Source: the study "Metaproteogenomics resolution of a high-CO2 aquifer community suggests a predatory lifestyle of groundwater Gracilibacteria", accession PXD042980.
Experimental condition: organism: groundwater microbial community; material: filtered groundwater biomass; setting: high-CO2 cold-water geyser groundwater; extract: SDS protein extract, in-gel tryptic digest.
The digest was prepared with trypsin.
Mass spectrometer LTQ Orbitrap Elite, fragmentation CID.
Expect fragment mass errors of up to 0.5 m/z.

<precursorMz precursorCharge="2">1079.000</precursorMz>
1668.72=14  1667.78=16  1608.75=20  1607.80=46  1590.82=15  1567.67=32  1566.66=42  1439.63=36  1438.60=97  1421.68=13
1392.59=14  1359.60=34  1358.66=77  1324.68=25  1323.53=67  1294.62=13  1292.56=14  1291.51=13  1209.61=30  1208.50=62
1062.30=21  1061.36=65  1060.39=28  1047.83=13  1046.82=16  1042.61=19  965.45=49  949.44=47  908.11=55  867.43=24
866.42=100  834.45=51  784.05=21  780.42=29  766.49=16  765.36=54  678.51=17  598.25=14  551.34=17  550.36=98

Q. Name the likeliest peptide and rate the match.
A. GGLDFTKDDENVTSQPFMR [0.99]

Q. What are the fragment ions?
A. y4 (550.36), y4 isotope (551.34), y5 (678.51), y6 (765.36), y6 isotope (766.49), y13++ (784.05), b8 (834.45), y7 (866.42), y7 isotope (867.43), y15++ (908.11), b9 (949.44), y8 (965.45), b10-H2O (1060.39), y10 (1208.50), y10 isotope (1209.61), b12 (1291.51), y11 (1323.53), y11 isotope (1324.68), b13 (1392.59), y12-NH3 (1421.68), y12 (1438.60), y12 isotope (1439.63), y13 (1566.66), y13 isotope (1567.67), b15-NH3 (1590.82), b15 (1607.80), b15 isotope (1608.75), y14 (1667.78), y14 isotope (1668.72)

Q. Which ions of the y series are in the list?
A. y4, y5, y6, y7, y8, y10, y11, y12, y13, y14 and y15.

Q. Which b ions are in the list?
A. b8, b9, b12, b13 and b15.